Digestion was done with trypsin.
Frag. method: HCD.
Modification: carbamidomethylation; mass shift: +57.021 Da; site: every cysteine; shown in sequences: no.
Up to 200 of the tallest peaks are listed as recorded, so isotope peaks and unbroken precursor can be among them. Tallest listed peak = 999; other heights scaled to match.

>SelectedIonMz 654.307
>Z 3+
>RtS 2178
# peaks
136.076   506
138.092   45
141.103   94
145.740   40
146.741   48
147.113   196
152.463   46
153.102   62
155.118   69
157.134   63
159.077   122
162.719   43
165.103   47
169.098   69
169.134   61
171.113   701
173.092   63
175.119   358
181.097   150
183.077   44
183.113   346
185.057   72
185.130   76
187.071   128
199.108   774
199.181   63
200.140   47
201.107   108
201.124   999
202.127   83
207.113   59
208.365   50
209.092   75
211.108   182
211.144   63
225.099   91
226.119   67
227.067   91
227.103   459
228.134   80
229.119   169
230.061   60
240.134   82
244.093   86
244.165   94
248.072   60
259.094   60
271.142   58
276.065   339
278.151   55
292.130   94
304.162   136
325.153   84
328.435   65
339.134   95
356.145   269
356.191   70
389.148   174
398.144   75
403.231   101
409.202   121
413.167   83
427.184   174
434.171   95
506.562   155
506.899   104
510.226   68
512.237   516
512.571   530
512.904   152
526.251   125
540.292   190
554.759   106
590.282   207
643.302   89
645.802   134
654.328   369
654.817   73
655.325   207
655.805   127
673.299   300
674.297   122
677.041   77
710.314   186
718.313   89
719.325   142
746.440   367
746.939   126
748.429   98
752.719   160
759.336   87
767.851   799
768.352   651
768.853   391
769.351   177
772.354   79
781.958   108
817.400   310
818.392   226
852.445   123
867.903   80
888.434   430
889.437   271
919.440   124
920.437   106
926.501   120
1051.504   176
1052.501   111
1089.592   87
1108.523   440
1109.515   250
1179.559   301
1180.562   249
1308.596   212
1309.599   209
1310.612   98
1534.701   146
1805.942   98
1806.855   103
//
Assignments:
175.119 → y1 +R
304.162 → y2 +E
403.231 → y3 +V
540.292 → y4 +H
817.400 → y6 +YN
409.202 → y6++
888.434 → y7 +A
1051.504 → y8 +Y
526.251 → y8++
1108.523 → y9 +G
554.759 → y9++
1179.559 → y10 +A
590.282 → y10++
1308.596 → y11 +E
719.325 → y12++ +E
1534.701 → y13 +P
767.851 → y13++
229.119 → b2 +EV
645.802 → y11-H2O++
710.314 → y12-H2O++
759.336 → y13-NH3++
211.108 → b2-H2O
201.124 → a2
292.130 → internal AGY
356.145 → internal PEE
427.184 → internal PEEA
136.076 → immonium Y
202.127 → a2 isotope
768.352 → y13++ isotope
768.853 → y13++ 2nd isotope
769.351 → y13++ 3rd isotope
889.437 → y7 isotope
1052.501 → y8 isotope
1180.562 → y10 isotope
1309.599 → y11 isotope
1310.612 → y11 2nd isotope
Best hit: EVPTPEEAGYAYNHVER
Confidence in the match: 99%
Mods: none | Elemental formula: C86H125N23O30 | Monoisotopic mass: 1959.8963 Da | Matched intensity: 45% | Neutral mass: 1959.899 Da | Residues whose order the peaks leave open: E1-V2, P3-T4, Y12-N13